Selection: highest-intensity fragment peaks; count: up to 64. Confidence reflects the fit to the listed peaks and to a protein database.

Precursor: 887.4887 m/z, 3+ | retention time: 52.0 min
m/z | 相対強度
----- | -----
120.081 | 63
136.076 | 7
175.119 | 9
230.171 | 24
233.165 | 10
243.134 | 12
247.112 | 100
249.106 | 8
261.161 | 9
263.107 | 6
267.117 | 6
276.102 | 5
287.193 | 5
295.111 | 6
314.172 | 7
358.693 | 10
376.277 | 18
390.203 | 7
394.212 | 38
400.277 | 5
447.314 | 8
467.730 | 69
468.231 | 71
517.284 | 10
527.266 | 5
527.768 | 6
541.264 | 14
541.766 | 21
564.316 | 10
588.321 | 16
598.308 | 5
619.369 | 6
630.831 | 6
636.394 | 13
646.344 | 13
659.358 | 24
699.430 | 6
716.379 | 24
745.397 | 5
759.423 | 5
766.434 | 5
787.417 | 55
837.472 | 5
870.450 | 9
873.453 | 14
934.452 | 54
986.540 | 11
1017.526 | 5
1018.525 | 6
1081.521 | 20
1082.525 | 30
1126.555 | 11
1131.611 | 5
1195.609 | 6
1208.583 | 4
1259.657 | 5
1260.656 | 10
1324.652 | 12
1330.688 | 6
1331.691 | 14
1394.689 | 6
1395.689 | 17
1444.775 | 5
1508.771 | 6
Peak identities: {"y1 +K(+229.16)": 376.277, "y2 +A": 447.314, "y4 +GN(+0.98)": 619.369, "y5 +F": 766.434, "y6 +A": 837.472, "b1 +(+229.16)-G": 287.193, "b5": 745.397, "b6 +Q": 873.453, "b7 +I": 986.540, "imm F": 120.081, "intact tag": 230.171}
Leading candidate: (+229.16)-GTLEDQIISANPLLEAFGN(+0.98)AK(+229.16), probability 75%; or another sequence or form, probability 25%
Precursor neutral mass: 2659.444 Da

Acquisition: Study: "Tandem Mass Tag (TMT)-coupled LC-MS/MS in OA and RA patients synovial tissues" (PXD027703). The analysed material came from Homo sapiens. Experimental condition: run type: fraction series; material: synovial tissue; mixed groups: rheumatoid arthritis pools and osteoarthritis pools; extract: high pH reversed-phase peptide fraction. Digestion of the proteins employed trypsin. These are HCD spectra acquired on Q Exactive.